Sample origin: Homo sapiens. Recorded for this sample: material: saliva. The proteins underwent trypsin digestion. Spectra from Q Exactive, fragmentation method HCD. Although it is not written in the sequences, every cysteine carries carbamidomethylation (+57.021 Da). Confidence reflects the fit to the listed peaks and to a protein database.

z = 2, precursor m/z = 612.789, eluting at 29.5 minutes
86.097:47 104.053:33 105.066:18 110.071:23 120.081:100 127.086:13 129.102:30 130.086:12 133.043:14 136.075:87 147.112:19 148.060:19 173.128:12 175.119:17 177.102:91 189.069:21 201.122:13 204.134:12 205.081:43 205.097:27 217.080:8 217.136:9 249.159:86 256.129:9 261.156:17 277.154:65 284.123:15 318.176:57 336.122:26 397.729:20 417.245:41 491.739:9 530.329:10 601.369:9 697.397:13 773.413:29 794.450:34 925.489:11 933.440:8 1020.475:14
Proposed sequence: GFSCGS[Formyl]AIVGGGK (fairly confident)
Formula: C51H81N15O18S
Calculated mass: 1223.5605 Da
Share of listed intensity explained: 47%
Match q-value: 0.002
Species: Homo sapiens
Measured neutral mass: 1223.563 Da
Order taken from the database: G1-F2, G5-S6
Ions assigned: y_1 147.112 | y_2 204.134 | y_3 261.156 | y_4 318.176 | y_5 417.245 | y_6 530.329 | y_7 601.369 | y_9 773.413 | y_10 933.440 | y_11 1020.475 | b_2 205.097 | y_1-H2O 129.102 | y_1-NH3 130.086 | a_2 177.102 | imm. L/I 86.097 | imm. F 120.081 | imm. C(cam) 133.043